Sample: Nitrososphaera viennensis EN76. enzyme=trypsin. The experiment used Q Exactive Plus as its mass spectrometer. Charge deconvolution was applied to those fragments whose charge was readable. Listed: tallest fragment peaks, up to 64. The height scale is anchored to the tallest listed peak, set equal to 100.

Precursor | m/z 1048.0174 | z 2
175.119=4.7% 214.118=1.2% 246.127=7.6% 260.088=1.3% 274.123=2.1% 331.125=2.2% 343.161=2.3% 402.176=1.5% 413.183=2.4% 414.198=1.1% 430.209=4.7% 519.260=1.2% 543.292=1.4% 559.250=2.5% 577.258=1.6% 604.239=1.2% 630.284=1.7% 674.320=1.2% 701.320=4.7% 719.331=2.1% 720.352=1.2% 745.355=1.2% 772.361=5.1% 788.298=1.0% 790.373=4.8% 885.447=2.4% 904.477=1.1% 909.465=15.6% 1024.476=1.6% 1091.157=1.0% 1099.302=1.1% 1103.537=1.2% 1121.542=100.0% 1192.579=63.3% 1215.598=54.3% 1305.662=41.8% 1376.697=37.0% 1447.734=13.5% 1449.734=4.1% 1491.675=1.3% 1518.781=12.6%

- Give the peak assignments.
  175.119: y1 +R; 909.465: y7; 1024.476: y8 +D; 1121.542: y9 +P; 1192.579: y10 +A; 1305.662: y11 +L; 1376.697: y12 +A; 1447.734: y13 +A; 1518.781: y14 +A; 214.118: b3 +GGV; 343.161: b4 +E; 577.258: b6 +SF; 719.331: b8 +AA; 790.373: b9 +A; 1103.537: y9-H2O; 559.250: b6-H2O; 630.284: b7-H2O; 701.320: b8-H2O; 772.361: b9-H2O; 885.447: b10-H2O

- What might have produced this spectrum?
  GGVESFAAALAPDTC(cam)VQFVR, probability 99%

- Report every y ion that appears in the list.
  y1, y7, y8, y9, y10, y11, y12, y13 and y14.

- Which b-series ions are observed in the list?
  b3, b4, b6, b8 and b9.

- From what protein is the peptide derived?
  Glutamate--tRNA ligase (gltX, A0A060HN78), residues 572 to 591.

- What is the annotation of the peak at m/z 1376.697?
  The ion at m/z 1376.697 is y12, corresponding to the last 12 residues (ALAPDTCVQFVR), charge 1+.